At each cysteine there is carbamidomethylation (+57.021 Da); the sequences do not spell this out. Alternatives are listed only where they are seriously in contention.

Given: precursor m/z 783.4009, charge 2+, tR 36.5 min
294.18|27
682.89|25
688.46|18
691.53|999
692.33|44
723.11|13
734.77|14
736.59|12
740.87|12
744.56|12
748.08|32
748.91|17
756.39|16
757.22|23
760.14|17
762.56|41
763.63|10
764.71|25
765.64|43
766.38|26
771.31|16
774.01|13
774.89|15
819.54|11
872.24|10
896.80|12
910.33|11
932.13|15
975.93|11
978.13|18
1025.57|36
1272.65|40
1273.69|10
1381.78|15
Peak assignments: {"294.18": "y2", "1025.57": "y8", "691.53": "y11^2", "748.08": "y12^2", "688.46": "b6", "1272.65": "b11", "1273.69": "b11 isotope"}
Proposed peptide: ALPCVFNNWAVFK (prob. 0.99)
Precursor mass error: +0.8 ppm | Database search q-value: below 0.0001 | Precursor neutral mass: 1564.787 Da | Order taken from the database: P3-V5, N7-V11, F12-K13

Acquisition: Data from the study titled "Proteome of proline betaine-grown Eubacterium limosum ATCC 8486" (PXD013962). The specimen is from Eubacterium limosum. Experimental condition: strain: ATCC 8486; material: cells; medium: defined medium with 50 mM proline betaine; treatment: growth substrate proline betaine. The digest was prepared with trypsin. Recorded on Orbitrap Fusion. Fragment masses are of low resolution, good to about 0.5 m/z.